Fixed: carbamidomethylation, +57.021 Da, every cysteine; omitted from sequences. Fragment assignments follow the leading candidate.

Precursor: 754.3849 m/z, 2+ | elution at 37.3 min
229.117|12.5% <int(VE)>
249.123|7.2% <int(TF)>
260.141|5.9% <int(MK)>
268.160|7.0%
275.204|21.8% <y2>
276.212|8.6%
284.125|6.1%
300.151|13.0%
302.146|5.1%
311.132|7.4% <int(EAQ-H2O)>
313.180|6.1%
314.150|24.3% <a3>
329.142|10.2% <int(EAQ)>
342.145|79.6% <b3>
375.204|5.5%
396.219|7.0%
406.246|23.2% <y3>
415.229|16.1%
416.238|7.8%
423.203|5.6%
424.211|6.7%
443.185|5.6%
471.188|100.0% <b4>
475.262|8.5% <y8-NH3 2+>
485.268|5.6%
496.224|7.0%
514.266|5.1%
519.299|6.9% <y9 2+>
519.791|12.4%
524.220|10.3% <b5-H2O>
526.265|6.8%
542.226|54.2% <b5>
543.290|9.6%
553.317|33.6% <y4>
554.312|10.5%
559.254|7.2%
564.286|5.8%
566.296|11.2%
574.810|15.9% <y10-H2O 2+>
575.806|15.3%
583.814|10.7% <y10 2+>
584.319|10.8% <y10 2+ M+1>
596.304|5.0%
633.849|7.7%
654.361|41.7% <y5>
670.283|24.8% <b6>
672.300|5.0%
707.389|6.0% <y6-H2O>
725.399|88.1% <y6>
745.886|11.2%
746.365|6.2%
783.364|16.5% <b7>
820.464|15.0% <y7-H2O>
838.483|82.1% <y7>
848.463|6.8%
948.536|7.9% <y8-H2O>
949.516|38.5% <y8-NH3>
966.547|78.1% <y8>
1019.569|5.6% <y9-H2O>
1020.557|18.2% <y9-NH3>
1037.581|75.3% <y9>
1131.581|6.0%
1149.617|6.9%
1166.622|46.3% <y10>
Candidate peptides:
  (-17.03)-QMVEAQLATFMKK, high
Modifications: cyclisation to pyroglutamate on the N-terminus
Molecular formula: C67H110N16O19S2
Precursor mass error: -1.5 ppm
Explained intensity: 80%
Bond coverage: 9 of 12
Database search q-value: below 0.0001
Protein: Protein S100-A9 (S100a9, P31725)
Position in protein: 40-52
Protein's organism: Mus musculus

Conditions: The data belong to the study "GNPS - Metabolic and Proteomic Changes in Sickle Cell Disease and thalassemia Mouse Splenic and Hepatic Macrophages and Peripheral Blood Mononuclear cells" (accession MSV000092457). This one is from Mus musculus. The sample: material: spleen macrophages; health: beta-thalassemia; genotype: Hbbth3/+ (heterozygous beta1/beta2 globin deletion). Peptides were produced with trypsin as the protease. MS instrument: timsTOF Pro 2.